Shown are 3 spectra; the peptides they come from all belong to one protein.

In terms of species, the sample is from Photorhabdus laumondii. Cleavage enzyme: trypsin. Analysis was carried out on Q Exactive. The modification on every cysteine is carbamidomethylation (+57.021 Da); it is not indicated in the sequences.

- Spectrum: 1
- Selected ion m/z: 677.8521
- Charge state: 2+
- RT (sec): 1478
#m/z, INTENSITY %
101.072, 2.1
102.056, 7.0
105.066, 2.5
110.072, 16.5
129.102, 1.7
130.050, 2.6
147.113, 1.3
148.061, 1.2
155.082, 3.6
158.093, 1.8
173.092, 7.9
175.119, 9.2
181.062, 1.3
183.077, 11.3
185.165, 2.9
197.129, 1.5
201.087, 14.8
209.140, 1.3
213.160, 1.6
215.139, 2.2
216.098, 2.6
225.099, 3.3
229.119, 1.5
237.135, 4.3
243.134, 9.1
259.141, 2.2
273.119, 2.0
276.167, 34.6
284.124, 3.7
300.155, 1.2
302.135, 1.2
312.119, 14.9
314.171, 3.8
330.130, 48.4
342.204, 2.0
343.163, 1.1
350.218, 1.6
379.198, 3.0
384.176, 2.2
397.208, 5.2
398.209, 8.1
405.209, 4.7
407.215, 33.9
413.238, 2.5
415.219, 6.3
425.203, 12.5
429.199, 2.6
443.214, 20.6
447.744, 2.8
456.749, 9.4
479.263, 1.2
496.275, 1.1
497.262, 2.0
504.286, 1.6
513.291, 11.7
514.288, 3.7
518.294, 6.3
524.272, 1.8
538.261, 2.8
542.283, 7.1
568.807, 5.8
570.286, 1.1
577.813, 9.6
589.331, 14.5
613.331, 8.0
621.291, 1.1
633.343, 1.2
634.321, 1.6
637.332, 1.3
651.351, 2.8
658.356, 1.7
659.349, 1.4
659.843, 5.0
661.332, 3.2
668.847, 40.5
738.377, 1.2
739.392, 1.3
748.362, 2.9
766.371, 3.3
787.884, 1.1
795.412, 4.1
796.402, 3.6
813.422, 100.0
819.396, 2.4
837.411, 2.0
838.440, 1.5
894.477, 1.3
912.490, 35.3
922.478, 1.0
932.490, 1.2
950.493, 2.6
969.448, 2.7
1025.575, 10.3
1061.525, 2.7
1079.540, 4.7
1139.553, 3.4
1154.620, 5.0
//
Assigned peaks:
175.12,y1
276.17,y2
405.21,y3
518.29,y4
589.33,y5
813.42,y7
407.22,y7(2+)
912.49,y8
456.75,y8(2+)
1025.58,y9
513.29,y9(2+)
1154.62,y10
577.81,y10(2+)
613.33,y11(2+)
201.09,b2
330.13,b3
443.21,b4
542.28,b5
766.37,b7
837.41,b8
950.49,b9
1079.54,b10
158.09,y1-NH3
259.14,y2-NH3
658.36,y6-H2O
795.41,y7-H2O
796.40,y7-NH3
398.21,y7-H2O(2+)
894.48,y8-H2O
447.74,y8-H2O(2+)
504.29,y9-H2O(2+)
568.81,y10-H2O(2+)
183.08,b2-H2O
312.12,b3-H2O
425.20,b4-H2O
524.27,b5-H2O
661.33,b6-H2O
748.36,b7-H2O
819.40,b8-H2O
932.49,b9-H2O
1061.53,b10-H2O
102.06,a1
173.09,a2
302.14,a3
415.22,a4
514.29,a5
738.38,a7
668.85,p-H2O(2+)
185.17,internal-LV-CO
209.14,internal-VH-CO
213.16,internal-LV
215.14,internal-EL-CO
225.10,internal-HS
237.14,internal-VH
243.13,internal-EL
314.17,internal-AEL
342.20,internal-ELV
350.22,internal-LVH
413.24,internal-AELV
479.26,internal-ELVH
110.07,imm(H)
659.35,y6-H2O iso1
Best match: EAELVHSALETR - 0.99

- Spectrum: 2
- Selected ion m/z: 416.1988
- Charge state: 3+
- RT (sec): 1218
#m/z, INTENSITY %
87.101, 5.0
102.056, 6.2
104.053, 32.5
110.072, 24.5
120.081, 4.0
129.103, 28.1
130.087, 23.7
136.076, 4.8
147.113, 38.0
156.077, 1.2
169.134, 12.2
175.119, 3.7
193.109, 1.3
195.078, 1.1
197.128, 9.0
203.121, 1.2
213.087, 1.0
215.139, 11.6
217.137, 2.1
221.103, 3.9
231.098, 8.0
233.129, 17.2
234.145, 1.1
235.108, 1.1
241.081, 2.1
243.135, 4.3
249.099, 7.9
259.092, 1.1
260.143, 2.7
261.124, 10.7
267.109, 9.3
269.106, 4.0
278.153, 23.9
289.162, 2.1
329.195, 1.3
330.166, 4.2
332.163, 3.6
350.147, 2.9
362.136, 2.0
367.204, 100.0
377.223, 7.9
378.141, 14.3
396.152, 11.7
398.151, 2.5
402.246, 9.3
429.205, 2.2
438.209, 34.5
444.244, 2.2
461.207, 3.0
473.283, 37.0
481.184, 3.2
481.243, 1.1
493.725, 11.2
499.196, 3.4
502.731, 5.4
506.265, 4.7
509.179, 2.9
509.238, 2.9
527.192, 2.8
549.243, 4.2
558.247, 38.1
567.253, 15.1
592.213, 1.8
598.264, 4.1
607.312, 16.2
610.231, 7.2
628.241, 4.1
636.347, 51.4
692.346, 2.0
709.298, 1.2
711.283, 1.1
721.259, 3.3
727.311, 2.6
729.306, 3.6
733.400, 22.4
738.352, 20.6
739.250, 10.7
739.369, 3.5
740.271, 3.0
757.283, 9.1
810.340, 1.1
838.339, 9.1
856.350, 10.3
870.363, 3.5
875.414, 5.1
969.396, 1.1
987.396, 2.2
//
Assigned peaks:
147.11,y1
278.15,y2
377.22,y3
506.27,y4
607.31,y5
738.35,y6
875.41,y7
438.21,y7(2+)
502.73,y8(2+)
567.25,y9(2+)
243.14,b2
509.24,b4
870.36,b7
129.10,y1-H2O
130.09,y1-NH3
260.14,y2-H2O
261.12,y2-NH3
429.21,y7-H2O(2+)
493.73,y8-H2O(2+)
558.25,y9-H2O(2+)
215.14,a2
481.24,a4
213.09,internal-TE-H2O
231.10,internal-TE
241.08,internal-EE-H2O
249.10,internal-EH-H2O
259.09,internal-EE
267.11,internal-EH
269.11,internal-HM
330.17,internal-TEV
362.14,internal-MTE
378.14,internal-EEH-H2O
396.15,internal-EEH
398.15,internal-EHM
461.21,internal-MTEV
499.20,internal-EHMT
527.19,internal-EEHM
102.06,imm(E)
104.05,imm(M)
110.07,imm(H)
Best match: IEEHMTEVMK - 0.99

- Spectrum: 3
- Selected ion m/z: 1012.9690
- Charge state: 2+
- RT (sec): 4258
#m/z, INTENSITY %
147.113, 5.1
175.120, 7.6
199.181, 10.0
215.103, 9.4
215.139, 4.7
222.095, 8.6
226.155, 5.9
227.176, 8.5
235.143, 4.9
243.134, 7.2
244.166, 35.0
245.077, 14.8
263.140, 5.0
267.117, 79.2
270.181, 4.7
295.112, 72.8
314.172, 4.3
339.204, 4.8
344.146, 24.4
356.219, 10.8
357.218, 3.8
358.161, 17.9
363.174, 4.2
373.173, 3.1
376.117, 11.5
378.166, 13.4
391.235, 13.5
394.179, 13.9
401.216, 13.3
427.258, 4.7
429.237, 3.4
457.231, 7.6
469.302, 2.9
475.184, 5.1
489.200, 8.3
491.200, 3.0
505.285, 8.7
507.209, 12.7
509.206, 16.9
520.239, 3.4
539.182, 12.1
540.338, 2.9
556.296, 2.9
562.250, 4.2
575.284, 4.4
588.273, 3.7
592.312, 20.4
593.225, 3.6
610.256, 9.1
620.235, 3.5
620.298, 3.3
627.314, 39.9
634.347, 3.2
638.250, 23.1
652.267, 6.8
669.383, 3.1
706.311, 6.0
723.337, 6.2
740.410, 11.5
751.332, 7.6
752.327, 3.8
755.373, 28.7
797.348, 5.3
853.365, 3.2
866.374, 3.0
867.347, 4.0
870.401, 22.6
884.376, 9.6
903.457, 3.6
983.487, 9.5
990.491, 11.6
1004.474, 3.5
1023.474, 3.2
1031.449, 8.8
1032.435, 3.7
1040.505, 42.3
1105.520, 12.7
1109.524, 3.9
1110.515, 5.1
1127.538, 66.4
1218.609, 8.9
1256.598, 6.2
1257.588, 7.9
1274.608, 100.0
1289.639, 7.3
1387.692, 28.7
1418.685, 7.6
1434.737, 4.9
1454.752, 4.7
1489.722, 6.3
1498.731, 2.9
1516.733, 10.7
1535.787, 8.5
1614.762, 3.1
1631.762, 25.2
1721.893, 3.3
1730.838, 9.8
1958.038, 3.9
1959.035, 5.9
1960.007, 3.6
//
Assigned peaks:
147.11,y1
244.17,y2
391.24,y3
592.31,y5
755.37,y6
870.40,y7
983.49,y8
1040.51,y9
1127.54,y10
1274.61,y11
1387.69,y12
1516.73,y13
1631.76,y14
1730.84,y15
295.11,b2
394.18,b3
509.21,b4
638.25,b5
751.33,b6
226.16,y2-H2O
575.28,y5-NH3
1023.47,y9-NH3
1109.52,y10-H2O
1110.52,y10-NH3
1256.60,y11-H2O
1257.59,y11-NH3
1498.73,y13-H2O
491.20,b4-H2O
620.24,b5-H2O
267.12,a2
610.26,a5
723.34,a6
215.10,internal-VD
215.14,internal-EI-CO
235.14,internal-YV-CO
243.13,internal-EI
245.08,internal-DE
263.14,internal-YV
344.15,internal-VDE
358.16,internal-DEI
373.17,internal-SGLD
378.17,internal-YVD
457.23,internal-VDEI
507.21,internal-YVDE
752.33,b6 iso1
Best match: MYVDEIFSGLDYSNFPK - 0.99

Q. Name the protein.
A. GTP cyclohydrolase 1 (folE, Q7N6K7).

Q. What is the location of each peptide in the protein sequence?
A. EAELVHSALETR (7-18), IEEHMTEVMK (38-47), MYVDEIFSGLDYSNFPK (68-84).

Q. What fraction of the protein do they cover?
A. The peptides include 39 of the 219 residues of the protein (18%).